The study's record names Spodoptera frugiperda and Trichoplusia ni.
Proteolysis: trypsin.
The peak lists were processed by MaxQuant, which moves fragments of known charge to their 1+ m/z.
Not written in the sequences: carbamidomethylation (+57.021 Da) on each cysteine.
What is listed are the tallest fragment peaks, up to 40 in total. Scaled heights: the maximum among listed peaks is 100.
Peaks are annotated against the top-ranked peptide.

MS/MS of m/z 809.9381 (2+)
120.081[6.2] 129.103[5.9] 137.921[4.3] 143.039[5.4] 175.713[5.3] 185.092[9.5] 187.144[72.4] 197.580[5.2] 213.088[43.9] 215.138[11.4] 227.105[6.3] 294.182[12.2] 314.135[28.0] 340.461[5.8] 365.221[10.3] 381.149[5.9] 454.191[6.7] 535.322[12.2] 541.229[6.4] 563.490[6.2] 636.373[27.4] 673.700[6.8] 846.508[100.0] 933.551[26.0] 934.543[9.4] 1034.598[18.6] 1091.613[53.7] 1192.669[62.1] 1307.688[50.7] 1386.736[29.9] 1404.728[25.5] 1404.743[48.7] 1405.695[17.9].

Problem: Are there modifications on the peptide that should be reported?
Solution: Nope.

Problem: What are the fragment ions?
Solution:
mz,ion
294.182,y2
365.221,y3
535.322,y5
636.373,y6
846.508,y8
933.551,y9
1034.598,y10
1091.613,y11
1192.669,y12
1307.688,y13
1404.743,y14
215.138,b2
129.103,y1-H2O
1386.736,y14-H2O
187.144,a2
185.092,internal SP
213.088,internal PD
314.135,internal PDT
120.081,immonium F

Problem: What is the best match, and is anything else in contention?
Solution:
1. TLPDTGTSPITGLAFK: 99%

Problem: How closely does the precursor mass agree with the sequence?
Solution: theoretical_mz=809.9380; error=+0.2 ppm.

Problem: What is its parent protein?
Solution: Vacuolar protein sorting-associated protein 11 homolog (LOC113499665, A0A7E5W690, Trichoplusia ni), residues 166 to 181.

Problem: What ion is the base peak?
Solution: The m/z 846.508 peak is y8, meaning the last 8 residues (PITGLAFK), charge 1+.